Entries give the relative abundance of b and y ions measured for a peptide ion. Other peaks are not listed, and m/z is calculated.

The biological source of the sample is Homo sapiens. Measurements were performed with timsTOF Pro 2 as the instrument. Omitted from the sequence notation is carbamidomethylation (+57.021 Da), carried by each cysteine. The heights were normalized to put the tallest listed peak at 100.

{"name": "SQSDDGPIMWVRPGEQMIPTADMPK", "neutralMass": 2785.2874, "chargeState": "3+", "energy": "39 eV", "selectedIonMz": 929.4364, "MZ": [303.130,375.206,380.189,418.157,533.184,590.205,686.819,707.839,759.371,785.889,800.342,828.378,835.424,872.455,892.407,928.463,931.383,993.984,1014.469,1099.052,1117.462,1127.563,1185.076,1216.530,1286.106,1414.671], "rel_int": [41,37,35,89,55,35,68,85,44,66,31,51,59,43,57,28,51,76,6,100,7,87,82,17,47,7], "assignment": ["b3","y3","y7²⁺","b4","b5","b6","b12²⁺","y13²⁺","y7","y14²⁺","b8","b15²⁺","y15²⁺","y8","b16²⁺","y16²⁺","b9","y17²⁺","b18²⁺","y19²⁺","b10","y20²⁺","y21²⁺","b11","y23²⁺","y13"]}

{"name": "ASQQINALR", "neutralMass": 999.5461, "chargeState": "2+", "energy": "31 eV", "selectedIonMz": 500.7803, "MZ": [288.203,359.240,415.194,473.283,528.278,586.367,713.358,714.426,826.442,842.484,929.516], "rel_int": [11,69,28,66,23,96,17,100,24,29,10], "assignment": ["y2","y3","b4","y4","b5","y5","b7","y6","b8","y7","y8"]}

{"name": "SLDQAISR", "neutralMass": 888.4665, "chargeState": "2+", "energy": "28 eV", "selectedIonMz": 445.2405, "MZ": [262.151,316.150,375.235,446.272,515.246,574.331,628.330,689.358,802.442], "rel_int": [57,48,96,53,60,100,28,83,30], "assignment": ["y2","b3","y3","y4","b5","y5","b6","y6","y7"]}

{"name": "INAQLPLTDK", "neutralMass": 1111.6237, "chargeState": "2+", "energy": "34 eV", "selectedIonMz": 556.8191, "MZ": [228.134,262.140,299.171,363.187,427.230,476.271,540.314,573.324,686.408,814.467,851.499,885.504,966.525,999.547], "rel_int": [33,20,29,26,20,38,7,100,88,24,32,61,22,4], "assignment": ["b2","y2","b3","y3","b4","y4","b5","y5","y6","y7","b8","y8","b9","y9"]}

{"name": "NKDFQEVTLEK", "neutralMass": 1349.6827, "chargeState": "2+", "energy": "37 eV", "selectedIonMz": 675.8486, "MZ": [358.172,490.287,505.241,718.398,762.342,846.457,962.458,993.525,1108.552,1204.584], "rel_int": [51,54,100,65,14,54,38,61,29,20], "assignment": ["b3","y4","b4","y6","b6","y7","b8","y8","y9","b10"]}

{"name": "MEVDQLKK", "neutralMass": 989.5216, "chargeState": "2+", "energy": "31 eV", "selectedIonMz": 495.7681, "MZ": [261.090,275.208,360.159,388.292,475.186,516.350,603.244,631.377,716.328,730.446,844.423,859.488], "rel_int": [17,41,20,22,25,26,18,87,22,75,14,100], "assignment": ["b2","y2","b3","y3","b4","y4","b5","y5","b6","y6","b7","y7"]}

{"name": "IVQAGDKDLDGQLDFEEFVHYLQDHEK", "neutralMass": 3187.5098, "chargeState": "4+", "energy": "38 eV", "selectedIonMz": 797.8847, "MZ": [341.218,412.255,413.214,414.217,528.272,535.257,584.304,656.300,658.325,722.846,734.868,769.384,787.368,827.426,860.902,918.415,932.447,937.444,940.510,974.957,1038.987,1055.537,1069.506,1112.558,1168.575,1239.066,1240.617], "rel_int": [60,92,50,78,72,70,75,33,100,67,59,80,56,28,43,65,47,56,68,70,39,59,49,47,49,31,30], "assignment": ["b3","b4","y3","b8²⁺","b10²⁺","y8²⁺","b6","y5","y10²⁺","y11²⁺","b14²⁺","y6","y12²⁺","b8","y13²⁺","y14²⁺","y7","b17²⁺","b9","y15²⁺","y16²⁺","b10","y8","b11","y9","y20²⁺","b12"]}

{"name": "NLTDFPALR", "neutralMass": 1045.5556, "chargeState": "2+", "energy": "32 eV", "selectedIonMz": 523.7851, "MZ": [288.203,329.182,359.240,456.293,591.277,603.361,718.388,819.436,932.520], "rel_int": [47,30,17,29,52,100,54,47,23], "assignment": ["y2","b3","y3","y4","b5","y5","y6","y7","y8"]}